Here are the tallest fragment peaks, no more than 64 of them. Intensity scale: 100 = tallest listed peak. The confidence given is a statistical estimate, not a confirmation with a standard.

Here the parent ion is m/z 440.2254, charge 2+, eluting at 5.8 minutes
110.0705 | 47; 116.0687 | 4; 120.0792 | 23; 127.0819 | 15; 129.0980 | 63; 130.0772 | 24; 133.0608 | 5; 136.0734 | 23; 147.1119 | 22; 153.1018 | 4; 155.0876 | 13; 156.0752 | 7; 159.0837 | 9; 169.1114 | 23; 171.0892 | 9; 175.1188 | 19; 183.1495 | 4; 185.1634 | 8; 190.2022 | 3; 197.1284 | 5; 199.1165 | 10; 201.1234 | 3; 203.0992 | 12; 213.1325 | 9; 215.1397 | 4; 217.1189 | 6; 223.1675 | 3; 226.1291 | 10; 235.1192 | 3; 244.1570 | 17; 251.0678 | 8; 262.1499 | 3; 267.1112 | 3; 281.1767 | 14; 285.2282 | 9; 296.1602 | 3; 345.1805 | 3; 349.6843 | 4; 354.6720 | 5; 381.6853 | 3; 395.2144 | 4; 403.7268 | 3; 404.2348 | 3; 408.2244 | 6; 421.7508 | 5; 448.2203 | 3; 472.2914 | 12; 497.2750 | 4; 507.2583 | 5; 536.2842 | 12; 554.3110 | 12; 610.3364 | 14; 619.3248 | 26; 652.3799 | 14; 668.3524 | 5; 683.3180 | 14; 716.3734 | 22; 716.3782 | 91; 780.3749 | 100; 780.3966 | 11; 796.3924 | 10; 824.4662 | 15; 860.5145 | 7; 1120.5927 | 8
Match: VPM[+15.9949]M[+15.9949]TLR, probability 0.95
Elemental formula: C36H66N10O11S2; Bond coverage: 4 of 6
Fragment matches: 175.1188 [y1], 197.1284 [b2], 381.6853 [y6-H2O++], 408.2244 [prec-CH4SO++], 536.2842 [y4], 619.3248 [y5-CH4SO], 683.3180 [y5], 716.3734 [y6-CH4SO], 780.3749 [y6]

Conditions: Proteolysis was carried out with trypsin.